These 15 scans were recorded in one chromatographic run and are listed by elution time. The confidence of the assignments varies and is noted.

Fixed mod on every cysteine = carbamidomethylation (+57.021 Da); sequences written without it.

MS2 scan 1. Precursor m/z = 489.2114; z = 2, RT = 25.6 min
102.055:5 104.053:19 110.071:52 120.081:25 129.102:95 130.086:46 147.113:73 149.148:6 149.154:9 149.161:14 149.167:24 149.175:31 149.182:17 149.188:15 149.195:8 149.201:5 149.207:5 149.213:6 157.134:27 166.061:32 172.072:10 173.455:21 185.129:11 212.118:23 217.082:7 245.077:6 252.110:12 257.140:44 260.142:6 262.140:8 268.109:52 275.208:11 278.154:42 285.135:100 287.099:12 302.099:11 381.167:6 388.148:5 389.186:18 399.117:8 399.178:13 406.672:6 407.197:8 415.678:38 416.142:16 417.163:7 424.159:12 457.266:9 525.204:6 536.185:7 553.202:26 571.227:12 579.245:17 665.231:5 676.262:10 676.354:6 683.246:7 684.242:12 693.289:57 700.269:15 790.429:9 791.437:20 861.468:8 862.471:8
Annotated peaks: y1 = 147.113; y2 = 278.154; y3 = 407.197; y5 = 579.245; y6 = 693.289; y7 2+ = 415.678; b2 = 285.135; b3 = 399.178; b5 = 571.227; b6 = 700.269; y1-H2O = 129.102; y1-NH3 = 130.086; y2-H2O = 260.142; y3-H2O = 389.186; y6-NH3 = 676.262; y7-H2O 2+ = 406.672; b3-H2O = 381.167; b6-NH3 = 683.246; a2 = 257.140; int NG = 172.072; int DE-CO = 217.082; int DE = 245.077; int HN = 252.110; int NGD = 287.099; int GDE = 302.099; int NGDE = 416.142; int HNGD = 424.159; E immonium = 102.055; M immonium = 104.053; H immonium = 110.071; F immonium = 120.081
Suggested sequence: FHNGDEMK [almost certain, 99%]
PTMs: none; Calculated monoisotopic mass: 976.4073 Da; Mass error: +1.0 ppm; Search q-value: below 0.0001; Observed mass: 976.408 Da

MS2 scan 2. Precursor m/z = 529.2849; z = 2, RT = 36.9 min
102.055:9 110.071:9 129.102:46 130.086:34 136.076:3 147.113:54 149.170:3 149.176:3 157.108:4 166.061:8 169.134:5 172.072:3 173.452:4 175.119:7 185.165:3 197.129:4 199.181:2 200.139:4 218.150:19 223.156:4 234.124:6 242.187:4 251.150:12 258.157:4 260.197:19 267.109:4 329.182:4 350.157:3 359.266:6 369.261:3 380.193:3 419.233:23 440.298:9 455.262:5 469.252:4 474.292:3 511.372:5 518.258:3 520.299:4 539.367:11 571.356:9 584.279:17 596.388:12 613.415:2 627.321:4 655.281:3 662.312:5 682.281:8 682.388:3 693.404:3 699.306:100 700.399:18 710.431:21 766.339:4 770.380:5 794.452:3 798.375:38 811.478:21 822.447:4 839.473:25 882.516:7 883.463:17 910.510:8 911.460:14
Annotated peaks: y1 = 147.113; y2 = 260.197; y3 = 359.266; y4 = 474.292; b2 = 258.157; b4 = 469.252; b5 = 584.279; b6 = 699.306; b6 2+ = 350.157; b7 = 798.375; b8 = 911.460; y1-H2O = 129.102; y1-NH3 = 130.086; y2-H2O = 242.187; b6-NH3 = 682.281; a7 = 770.380; a8 = 883.463
Suggested sequence: RTPNDDVLK [almost certain, 99%]
PTMs: none; Calculated monoisotopic mass: 1056.5564 Da; Mass error: -1.1 ppm; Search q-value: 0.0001; Observed mass: 1056.555 Da
Probably co-isolated: RVLAVGNEAK (2+), giving y2 = 218.150; b3 = 369.261; b4 = 440.298; y5 = 518.258; b5 = 539.367; b6 = 596.388; b7 = 710.431; b8 = 839.473; b9 = 910.510

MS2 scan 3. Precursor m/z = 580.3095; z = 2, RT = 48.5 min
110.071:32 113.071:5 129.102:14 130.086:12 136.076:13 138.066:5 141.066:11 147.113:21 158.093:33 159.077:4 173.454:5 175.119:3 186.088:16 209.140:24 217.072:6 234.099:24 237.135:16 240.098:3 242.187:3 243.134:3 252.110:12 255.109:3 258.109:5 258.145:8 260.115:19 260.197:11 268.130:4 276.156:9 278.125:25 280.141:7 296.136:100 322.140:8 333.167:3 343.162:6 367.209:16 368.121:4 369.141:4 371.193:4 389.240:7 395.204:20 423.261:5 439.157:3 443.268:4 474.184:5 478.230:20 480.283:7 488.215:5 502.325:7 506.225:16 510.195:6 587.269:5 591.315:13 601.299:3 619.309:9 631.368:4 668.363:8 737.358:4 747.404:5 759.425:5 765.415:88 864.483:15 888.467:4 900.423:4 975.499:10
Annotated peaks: y1 = 147.113; y2 = 260.197; y3 = 423.261; y4 = 480.283; y6 = 668.363; y7 = 765.415; y8 = 864.483; b2 = 159.077; b3 = 296.136; b4 = 395.204; b8 = 737.358; b9 = 900.423; y1-H2O = 129.102; y1-NH3 = 130.086; y2-H2O = 242.187; y7-H2O = 747.404; b2-H2O = 141.066; b3-H2O = 278.125; a4 = 367.209; int HV-CO = 209.140; int HV = 237.135; int TGY = 322.140; int PSTG = 343.162; int PSTGY = 506.225; int PSTGYL = 619.309; H immonium = 110.071; Y immonium = 136.076
Suggested sequence: GTHVPSTGYLK [almost certain, 99%]
PTMs: none; Calculated monoisotopic mass: 1158.6033 Da; Mass error: +1.0 ppm; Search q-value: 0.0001; Observed mass: 1158.604 Da

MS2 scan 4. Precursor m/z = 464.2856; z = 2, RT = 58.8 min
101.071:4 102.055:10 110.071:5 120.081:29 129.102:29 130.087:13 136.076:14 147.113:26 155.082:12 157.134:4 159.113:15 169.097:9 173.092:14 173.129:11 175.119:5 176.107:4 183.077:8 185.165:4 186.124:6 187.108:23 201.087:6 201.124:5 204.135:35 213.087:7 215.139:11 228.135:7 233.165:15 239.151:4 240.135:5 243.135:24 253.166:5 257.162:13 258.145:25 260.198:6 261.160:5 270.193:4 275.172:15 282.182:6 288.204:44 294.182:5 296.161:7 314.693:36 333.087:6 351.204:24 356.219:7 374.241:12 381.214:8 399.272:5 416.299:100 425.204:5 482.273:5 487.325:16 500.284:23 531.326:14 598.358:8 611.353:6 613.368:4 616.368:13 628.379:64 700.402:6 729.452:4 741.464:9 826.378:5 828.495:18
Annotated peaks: y1 = 147.113; y3 = 416.299; y4 = 531.326; y5 = 628.379; y5 2+ = 314.693; y6 = 741.464; y7 = 828.495; b2 = 187.108; y1-H2O = 129.102; y1-NH3 = 130.087; y3-NH3 = 399.272; y4-H2O 2+ = 257.162; y5-NH3 = 611.353; b2-H2O = 169.097; b3-H2O = 282.182; a2 = 159.113; int PDIR = 482.273
Suggested sequence: VSLPDIRK [almost certain, 99%]
PTMs: none; Calculated monoisotopic mass: 926.5549 Da; Mass error: +1.9 ppm; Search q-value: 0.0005; Observed mass: 926.557 Da
Probably co-isolated: EALELVQK (2+), giving b2 = 201.087; y2 = 275.172; y3 = 374.241; y4 = 487.325; y5 = 616.368; y6 = 729.452

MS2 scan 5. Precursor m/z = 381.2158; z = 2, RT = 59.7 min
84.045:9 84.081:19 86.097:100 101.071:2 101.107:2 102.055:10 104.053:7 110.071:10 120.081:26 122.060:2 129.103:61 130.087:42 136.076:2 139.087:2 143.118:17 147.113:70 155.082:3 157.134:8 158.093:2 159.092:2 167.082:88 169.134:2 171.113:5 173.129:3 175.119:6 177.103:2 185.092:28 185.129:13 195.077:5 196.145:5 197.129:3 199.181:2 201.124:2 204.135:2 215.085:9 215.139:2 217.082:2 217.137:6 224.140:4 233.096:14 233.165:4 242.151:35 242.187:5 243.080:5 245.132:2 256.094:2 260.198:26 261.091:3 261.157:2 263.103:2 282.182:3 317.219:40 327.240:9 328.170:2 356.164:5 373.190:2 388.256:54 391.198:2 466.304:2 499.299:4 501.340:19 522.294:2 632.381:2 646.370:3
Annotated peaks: y1 = 147.113; y2 = 260.198; y3 = 317.219; y4 = 388.256; y5 = 501.340; y6 = 632.381; b2 = 261.091; y1-H2O = 129.103; y1-NH3 = 130.087; y2-H2O = 242.187; b2-H2O = 243.080; b3-H2O = 356.164; a1 = 102.055; a2 = 233.096; int GL-CO = 143.118; int LA-CO = 157.134; int GL = 171.113; int LA = 185.129; int ML-CO = 217.137; int LAG = 242.151; int ML = 245.132; int MLAG = 373.190; E-H2O immonium = 84.045; K-NH3 immonium = 84.081; L/I immonium = 86.097; K immonium = 101.107; M immonium = 104.053
Suggested sequence: EMLAGLK [almost certain, 99%]
PTMs: none; Calculated monoisotopic mass: 760.4153 Da; Mass error: +2.3 ppm; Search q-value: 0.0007; Observed mass: 760.417 Da

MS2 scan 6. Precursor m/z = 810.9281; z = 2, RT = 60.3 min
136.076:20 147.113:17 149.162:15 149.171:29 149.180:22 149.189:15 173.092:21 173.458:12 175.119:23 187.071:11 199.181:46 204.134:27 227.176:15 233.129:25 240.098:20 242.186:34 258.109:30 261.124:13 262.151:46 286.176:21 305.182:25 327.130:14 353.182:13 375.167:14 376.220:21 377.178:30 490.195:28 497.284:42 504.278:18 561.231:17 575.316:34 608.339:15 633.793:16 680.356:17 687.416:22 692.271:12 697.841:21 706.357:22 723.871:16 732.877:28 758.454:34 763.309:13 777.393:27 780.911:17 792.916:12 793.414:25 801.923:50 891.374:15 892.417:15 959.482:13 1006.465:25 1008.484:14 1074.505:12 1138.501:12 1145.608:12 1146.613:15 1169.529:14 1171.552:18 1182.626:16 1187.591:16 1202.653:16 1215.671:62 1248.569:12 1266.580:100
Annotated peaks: y1 = 147.113; y2 = 204.134; y3 = 305.182; y4 = 376.220; y5 = 504.278; y6 = 575.316; y7 = 706.357; y8 = 777.393; y9 = 892.417; y10 = 1006.465; y11 = 1169.529; y12 = 1266.580; y12 2+ = 633.793; y13 2+ = 697.841; b2 = 227.176; y12-H2O = 1248.569; a2 = 199.181; parent-H2O 2+ = 801.923; int PYN = 375.167; int PYND = 490.195; int PYNDA = 561.231; int PYNDAM = 692.271; Y immonium = 136.076
Suggested sequence: ILKPYNDAMAQATGK [almost certain, 99%]
PTMs: none; Calculated monoisotopic mass: 1619.8341 Da; Mass error: +4.6 ppm; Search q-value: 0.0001; Observed mass: 1619.842 Da

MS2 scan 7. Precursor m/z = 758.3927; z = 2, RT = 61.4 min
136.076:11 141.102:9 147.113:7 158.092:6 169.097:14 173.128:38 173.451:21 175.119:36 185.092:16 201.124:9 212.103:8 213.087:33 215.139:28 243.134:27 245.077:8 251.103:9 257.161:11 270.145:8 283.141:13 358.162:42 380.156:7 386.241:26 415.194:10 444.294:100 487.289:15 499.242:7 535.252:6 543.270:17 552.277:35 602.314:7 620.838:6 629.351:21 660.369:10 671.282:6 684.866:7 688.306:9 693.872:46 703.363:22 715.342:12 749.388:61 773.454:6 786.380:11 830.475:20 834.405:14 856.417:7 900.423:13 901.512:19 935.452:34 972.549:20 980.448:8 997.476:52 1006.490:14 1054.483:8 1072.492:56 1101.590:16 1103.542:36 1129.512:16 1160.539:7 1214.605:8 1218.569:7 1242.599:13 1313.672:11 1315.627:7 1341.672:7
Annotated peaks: y1 = 175.119; y4 = 444.294; y6 = 660.369; y7 = 773.454; y8 = 830.475; y9 = 901.512; y10 = 972.549; y11 = 1101.590; y12 2+ = 629.351; y13 2+ = 693.872; b3 = 415.194; b8 = 856.417; b10 = 1072.492; b11 = 1129.512; b12 = 1242.599; b13 = 1341.672; y1-NH3 = 158.092; y2-NH3 = 257.161; y12-NH3 2+ = 620.838; y13-H2O 2+ = 684.866; b10-H2O = 1054.483; a12 = 1214.605; a13 = 1313.672; parent-H2O 2+ = 749.388; int IT = 215.139
Suggested sequence: EEREAAGITDGLVR [almost certain, 99%]
PTMs: none; Calculated monoisotopic mass: 1514.7689 Da; Mass error: +1.3 ppm; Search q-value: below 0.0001; Observed mass: 1514.771 Da
Probably co-isolated: IEDYPNAYNQYK (2+), giving y1 = 147.113; b2 = 243.134; b3 = 358.162; y4 = 552.277; y5 = 715.342; y6 = 786.380; y7 = 900.423; y8 = 997.476; y9 = 1160.539

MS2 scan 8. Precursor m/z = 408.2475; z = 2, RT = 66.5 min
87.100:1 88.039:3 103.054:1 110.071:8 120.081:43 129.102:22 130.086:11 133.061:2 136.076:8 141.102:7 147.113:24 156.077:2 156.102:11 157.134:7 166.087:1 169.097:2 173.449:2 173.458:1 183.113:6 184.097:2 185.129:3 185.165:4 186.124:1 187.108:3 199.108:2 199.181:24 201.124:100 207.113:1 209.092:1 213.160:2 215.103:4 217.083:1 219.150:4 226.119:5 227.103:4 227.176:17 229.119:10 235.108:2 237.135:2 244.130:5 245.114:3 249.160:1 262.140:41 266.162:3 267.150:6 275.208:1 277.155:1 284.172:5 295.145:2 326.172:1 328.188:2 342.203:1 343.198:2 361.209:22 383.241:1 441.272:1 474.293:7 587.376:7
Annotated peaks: y1 = 147.113; y2 = 262.140; y3 = 361.209; y4 = 474.293; y5 = 587.376; b2 = 229.119; b3 = 342.203; y1-H2O = 129.102; y1-NH3 = 130.086; y2-H2O = 244.130; y2-NH3 = 245.114; y3-H2O = 343.198; a1 = 88.039; a2 = 201.124; int IV-CO = 185.165; int VD-CO = 187.108; int IL-CO = 199.181; int IV = 213.160; int VD = 215.103; int IL = 227.176; int IVD = 328.188; int LIVD = 441.272
Suggested sequence: DILIVDK [about even, 50%]; DIILVDK [about even, 50%]
Observed mass: 814.480 Da

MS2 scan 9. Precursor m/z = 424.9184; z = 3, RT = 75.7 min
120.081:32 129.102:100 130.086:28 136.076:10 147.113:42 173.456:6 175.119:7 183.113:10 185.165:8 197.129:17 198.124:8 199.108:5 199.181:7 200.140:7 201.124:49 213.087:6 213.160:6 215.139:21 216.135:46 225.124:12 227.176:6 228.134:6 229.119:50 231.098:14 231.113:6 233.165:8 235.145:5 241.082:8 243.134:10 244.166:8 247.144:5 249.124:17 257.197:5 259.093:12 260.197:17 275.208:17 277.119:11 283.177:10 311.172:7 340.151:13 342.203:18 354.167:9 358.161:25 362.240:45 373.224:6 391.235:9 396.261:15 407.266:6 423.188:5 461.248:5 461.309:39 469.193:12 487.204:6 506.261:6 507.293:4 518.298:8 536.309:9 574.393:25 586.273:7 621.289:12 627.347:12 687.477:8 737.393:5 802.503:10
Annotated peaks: y1 = 147.113; y2 = 275.208; y3 = 362.240; y4 = 461.309; y5 = 574.393; y6 = 687.477; y7 = 802.503; b2 = 229.119; b3 = 358.161; b5 = 586.273; y1-H2O = 129.102; y1-NH3 = 130.086; y2-H2O = 257.197; b3-H2O = 340.151; a2 = 201.124; int LDI = 342.203; int EELD = 487.204
Suggested sequence: VEELDILVSKK [almost certain, 99%]
PTMs: none; Calculated monoisotopic mass: 1271.7337 Da; Mass error: -0.2 ppm; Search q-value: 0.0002; Observed mass: 1271.733 Da

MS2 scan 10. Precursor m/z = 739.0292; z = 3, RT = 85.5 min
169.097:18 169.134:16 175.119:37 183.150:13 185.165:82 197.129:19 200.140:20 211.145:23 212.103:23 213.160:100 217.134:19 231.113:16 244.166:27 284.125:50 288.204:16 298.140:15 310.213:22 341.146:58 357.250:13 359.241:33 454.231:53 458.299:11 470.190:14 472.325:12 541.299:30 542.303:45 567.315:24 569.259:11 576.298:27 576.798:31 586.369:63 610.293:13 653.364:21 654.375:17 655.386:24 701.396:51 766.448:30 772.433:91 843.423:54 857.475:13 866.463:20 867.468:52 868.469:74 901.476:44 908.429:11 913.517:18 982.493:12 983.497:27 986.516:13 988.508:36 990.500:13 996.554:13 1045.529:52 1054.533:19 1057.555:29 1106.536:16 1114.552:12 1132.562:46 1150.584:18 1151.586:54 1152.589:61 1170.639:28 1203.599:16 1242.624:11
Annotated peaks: y7 = 843.423; y8 = 990.500
Suggested sequence: EGIICNSISPGPFPNEEVQK [about even, 60%]
Observed mass: 2214.066 Da

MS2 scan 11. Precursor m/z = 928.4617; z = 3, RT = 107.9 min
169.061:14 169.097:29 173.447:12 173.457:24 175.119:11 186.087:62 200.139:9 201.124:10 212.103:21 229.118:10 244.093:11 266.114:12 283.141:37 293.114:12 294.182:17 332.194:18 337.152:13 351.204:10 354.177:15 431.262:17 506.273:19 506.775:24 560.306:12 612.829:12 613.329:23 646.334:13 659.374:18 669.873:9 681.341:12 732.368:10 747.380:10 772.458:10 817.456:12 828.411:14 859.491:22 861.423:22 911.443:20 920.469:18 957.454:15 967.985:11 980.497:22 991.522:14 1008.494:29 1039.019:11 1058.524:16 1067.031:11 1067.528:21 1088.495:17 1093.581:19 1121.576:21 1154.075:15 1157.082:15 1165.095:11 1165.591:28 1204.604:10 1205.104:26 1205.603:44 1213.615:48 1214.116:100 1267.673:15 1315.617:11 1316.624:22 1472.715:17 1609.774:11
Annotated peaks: y3 = 332.194; y4 = 431.262; y5 = 560.306; y6 = 659.374; y7 = 772.458; y8 = 859.491; b5 = 646.334; b6 = 747.380; b8 = 861.423; b9 = 1008.494; b10 = 1121.576; a9 = 980.497; a10 = 1093.581
Suggested sequence: RNDFLTGGFLDGTNDSTLSIVEVGQK [highly likely, 90%]
PTMs: none; Calculated monoisotopic mass: 2782.3774 Da; Mass error: -5.1 ppm; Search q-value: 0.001; Observed mass: 2782.363 Da

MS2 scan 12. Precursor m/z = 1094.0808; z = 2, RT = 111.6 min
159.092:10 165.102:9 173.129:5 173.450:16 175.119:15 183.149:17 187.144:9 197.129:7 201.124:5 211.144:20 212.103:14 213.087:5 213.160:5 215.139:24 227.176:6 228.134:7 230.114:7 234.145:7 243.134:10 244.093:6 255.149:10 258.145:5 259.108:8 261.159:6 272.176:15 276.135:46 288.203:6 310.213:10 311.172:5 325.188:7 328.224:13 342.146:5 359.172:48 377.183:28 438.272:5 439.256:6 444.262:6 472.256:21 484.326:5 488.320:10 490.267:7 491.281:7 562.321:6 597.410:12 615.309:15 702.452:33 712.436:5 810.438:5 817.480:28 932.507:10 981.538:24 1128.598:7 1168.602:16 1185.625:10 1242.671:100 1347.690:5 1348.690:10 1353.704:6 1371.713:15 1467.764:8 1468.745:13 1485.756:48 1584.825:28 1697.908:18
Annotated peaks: y1 = 175.119; y2 = 288.203; y4 = 488.320; y6 = 702.452; y7 = 817.480; y8 = 932.507; y11 = 1242.671; y12 = 1371.713; y13 = 1485.756; y14 = 1584.825; y15 = 1697.908; b2 = 276.135; b3 = 377.183; b4 = 490.267; y10-NH3 = 1128.598; y12-H2O = 1353.704; b2-NH3 = 259.108; b3-H2O = 359.172; b4-H2O = 472.256; int IS-CO = 173.129; int TI-CO = 187.144; int TI-H2O = 197.129; int IS = 201.124; int PN = 212.103; int LV = 213.160; int TI = 215.139; int IL = 227.176; int QT = 230.114; int NE = 244.093; int TIL-H2O = 310.213; int PNV = 311.172; int TIL = 328.224
Suggested sequence: FQTILVNEPNVDDTISILR [highly likely, 90%]
PTMs: none; Calculated monoisotopic mass: 2186.1583 Da; Mass error: -5.1 ppm; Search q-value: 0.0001; Observed mass: 2186.147 Da

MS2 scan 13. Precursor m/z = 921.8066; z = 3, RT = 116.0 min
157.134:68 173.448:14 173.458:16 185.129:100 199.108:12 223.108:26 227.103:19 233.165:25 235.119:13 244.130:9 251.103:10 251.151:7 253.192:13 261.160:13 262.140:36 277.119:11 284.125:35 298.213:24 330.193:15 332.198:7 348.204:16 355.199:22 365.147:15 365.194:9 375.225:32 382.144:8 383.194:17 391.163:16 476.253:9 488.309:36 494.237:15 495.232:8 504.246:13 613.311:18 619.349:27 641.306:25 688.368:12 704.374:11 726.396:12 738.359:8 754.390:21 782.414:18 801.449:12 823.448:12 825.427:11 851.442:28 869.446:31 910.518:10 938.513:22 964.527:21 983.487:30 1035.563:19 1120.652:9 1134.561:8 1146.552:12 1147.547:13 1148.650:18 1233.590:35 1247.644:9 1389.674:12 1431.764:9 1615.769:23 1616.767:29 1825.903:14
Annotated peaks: y2 = 262.140; y3 = 375.225; y4 = 488.309; y5 = 619.349; y6 = 782.414; y7 = 869.446; y8 = 983.487; y9 = 1146.552; y10 = 1233.590; y12 = 1389.674; y14 = 1615.769; y16 = 1825.903; b2 = 185.129; b3 = 298.213; b6 = 688.368; b7 = 801.449; b8 = 938.513; b9 = 1035.563; b10 = 1148.650; b13 = 1431.764; y2-H2O = 244.130; y6-NH3 2+ = 383.194; y7-H2O = 851.442; a2 = 157.134; a8 = 910.518; a10 = 1120.652; int PE-CO = 199.108; int SY-CO = 223.108; int PE = 227.103; int LF-CO = 233.165; int HP = 235.119; int SY = 251.103; int IH = 251.151; int LF = 261.160; int FE = 277.119; int PEG = 284.125; int ALF = 332.198; int IHP = 348.204; int SYN = 365.147; int NIH = 365.194; int SYM = 382.144; int FEN = 391.163; int ENIH = 494.237; int SYML = 495.232; int LFEN = 504.246; y9 iso1 = 1147.547; y14 iso1 = 1616.767
Suggested sequence: LALFENIHPIPEGVSYNSYMLLDK [almost certain, 99%]
PTMs: none; Calculated monoisotopic mass: 2762.3989 Da; Mass error: -0.4 ppm; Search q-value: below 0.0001; Observed mass: 2762.398 Da

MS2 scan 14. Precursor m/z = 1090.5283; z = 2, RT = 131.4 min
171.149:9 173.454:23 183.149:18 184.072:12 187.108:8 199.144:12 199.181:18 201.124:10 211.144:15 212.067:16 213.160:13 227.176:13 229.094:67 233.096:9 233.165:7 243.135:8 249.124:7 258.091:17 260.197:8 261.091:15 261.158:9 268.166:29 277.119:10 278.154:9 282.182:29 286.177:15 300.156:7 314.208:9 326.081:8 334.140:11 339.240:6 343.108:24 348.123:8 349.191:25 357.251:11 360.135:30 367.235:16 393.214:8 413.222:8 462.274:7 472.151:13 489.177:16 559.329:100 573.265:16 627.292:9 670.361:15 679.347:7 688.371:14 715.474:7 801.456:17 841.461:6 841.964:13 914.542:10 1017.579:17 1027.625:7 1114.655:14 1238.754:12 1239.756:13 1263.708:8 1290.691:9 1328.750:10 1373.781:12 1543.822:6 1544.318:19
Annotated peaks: y2 = 278.154; y3 = 349.191; y4 = 462.274; y5 = 559.329; y6 = 688.371; y7 = 801.456; y8 = 914.542; y9 = 1027.625; y10 = 1114.655; y12 = 1328.750; b2 = 229.094; b3 = 360.135; b4 = 489.177; y6-H2O = 670.361; y14-NH3 = 1543.822; b2-NH3 = 212.067; b3-NH3 = 343.108; b4-NH3 = 472.151; int PI-CO = 183.149; int VS = 187.108; int LI-CO = 199.181; int SL = 201.124; int PI = 211.144; int LI = 227.176; int MT = 233.096; int LE = 243.135; int ME = 261.091; int PIA = 282.182; int SLI = 314.208; int TMD = 348.123; int PIAM = 413.222
Suggested sequence: NNMEMTMDVSLILEPIAMK [almost certain, 99%]
PTMs: none; Calculated monoisotopic mass: 2179.0397 Da; Mass error: +1.1 ppm; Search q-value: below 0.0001; Observed mass: 2179.042 Da

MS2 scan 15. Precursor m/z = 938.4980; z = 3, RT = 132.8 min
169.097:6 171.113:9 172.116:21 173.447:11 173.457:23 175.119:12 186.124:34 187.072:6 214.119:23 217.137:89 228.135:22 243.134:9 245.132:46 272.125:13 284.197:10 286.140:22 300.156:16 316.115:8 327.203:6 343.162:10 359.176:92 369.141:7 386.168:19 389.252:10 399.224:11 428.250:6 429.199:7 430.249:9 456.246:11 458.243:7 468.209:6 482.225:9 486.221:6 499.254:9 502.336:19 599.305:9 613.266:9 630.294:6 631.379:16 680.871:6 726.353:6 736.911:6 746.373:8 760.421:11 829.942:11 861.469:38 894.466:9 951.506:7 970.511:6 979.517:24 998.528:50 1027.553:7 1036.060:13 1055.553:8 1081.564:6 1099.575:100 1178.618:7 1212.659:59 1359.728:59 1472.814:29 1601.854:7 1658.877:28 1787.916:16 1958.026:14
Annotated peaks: y1 = 175.119; y3 = 389.252; y4 = 502.336; y5 = 631.379; y6 = 760.421; y7 = 861.469; y8 = 998.528; y9 = 1099.575; y10 = 1212.659; y11 = 1359.728; y12 = 1472.814; y12 2+ = 736.911; y14 = 1658.877; y14 2+ = 829.942; y15 = 1787.916; y15 2+ = 894.466; y17 = 1958.026; y17 2+ = 979.517; y18 2+ = 1036.060; y21 2+ = 1178.618; b2 = 245.132; b3 = 359.176; b4 = 458.243; b6 = 630.294; y3-H2O 2+ = 186.124; y9-H2O = 1081.564; y17-H2O 2+ = 970.511; b6-NH3 = 613.266; b7-NH3 = 726.353; a2 = 217.137; a4 = 430.249; int IG = 171.113; int EG = 187.072; int NV = 214.119; int LN = 228.135; int LE = 243.134; int VGD = 272.125; int IIG = 284.197; int GDI = 286.140; int GLE = 300.156; int EGE = 316.115; int LNV = 327.203; int NVGD = 386.168; int GDII = 399.224; int LEGE = 429.199
Suggested sequence: MLNVGDIIGLEGELFITHTEELTLR [about even, 50%]; MLNVGDIIGIEGELFITHTEELTLR [about even, 50%]
Observed mass: 2812.472 Da

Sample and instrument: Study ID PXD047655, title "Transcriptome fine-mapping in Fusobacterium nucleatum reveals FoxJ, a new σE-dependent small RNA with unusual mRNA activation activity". The biological material was derived from Fusobacterium nucleatum subsp. nucleatum ATCC 23726. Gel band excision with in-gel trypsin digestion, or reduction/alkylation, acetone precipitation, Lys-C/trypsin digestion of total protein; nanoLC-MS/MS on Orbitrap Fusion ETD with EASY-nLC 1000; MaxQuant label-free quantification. Peptides were generated by digestion with trypsin. Instrument and fragmentation method: Orbitrap Fusion, HCD.